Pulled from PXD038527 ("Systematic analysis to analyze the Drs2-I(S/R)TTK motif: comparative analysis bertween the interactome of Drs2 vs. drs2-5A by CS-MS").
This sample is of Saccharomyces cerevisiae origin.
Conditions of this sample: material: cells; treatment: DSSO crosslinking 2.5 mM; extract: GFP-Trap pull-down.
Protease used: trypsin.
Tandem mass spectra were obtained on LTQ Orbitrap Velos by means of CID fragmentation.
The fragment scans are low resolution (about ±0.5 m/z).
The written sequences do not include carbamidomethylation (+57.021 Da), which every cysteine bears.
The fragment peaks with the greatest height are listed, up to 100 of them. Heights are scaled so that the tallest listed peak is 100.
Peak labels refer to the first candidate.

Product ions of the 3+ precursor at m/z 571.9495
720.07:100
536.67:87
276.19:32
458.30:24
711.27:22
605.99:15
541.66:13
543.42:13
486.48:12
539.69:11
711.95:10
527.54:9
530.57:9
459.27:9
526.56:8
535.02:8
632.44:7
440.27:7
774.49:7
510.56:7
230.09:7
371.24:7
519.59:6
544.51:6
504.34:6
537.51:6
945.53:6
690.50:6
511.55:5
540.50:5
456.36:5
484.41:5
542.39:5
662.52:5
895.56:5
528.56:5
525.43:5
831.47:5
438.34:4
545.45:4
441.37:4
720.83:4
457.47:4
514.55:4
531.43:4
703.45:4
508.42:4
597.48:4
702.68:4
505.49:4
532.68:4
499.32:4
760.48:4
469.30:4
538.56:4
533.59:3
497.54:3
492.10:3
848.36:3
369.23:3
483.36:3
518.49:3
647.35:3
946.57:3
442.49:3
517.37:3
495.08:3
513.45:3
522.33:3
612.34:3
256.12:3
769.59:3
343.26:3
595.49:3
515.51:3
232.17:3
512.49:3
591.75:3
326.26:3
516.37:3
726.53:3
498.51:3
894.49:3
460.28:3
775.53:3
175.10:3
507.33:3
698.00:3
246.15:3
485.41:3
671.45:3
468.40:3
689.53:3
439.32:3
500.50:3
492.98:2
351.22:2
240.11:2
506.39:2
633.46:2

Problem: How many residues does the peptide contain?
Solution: It has 14 residues.

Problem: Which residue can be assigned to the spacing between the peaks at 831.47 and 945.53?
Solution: A difference of 114.06 is observed; it matches asparagine (N), residue mass 114.04.

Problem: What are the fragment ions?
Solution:
- 175.10: y1
- 276.19: y2
- 504.34: y4
- 632.44: y5
- 647.35: b5
- 760.48: b6
- 831.47: b7
- 945.53: b8
- 541.66: b9²⁺
- 605.99: b10²⁺
- 720.07: b12²⁺
- 486.48: y12³⁺ or y4-H2O
- 711.27: b12-H2O²⁺ or b12-NH3²⁺
- 633.46: y5 iso1
- 946.57: b8 iso1

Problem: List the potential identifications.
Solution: TREEMLANHQLDTR (confidence 0.99)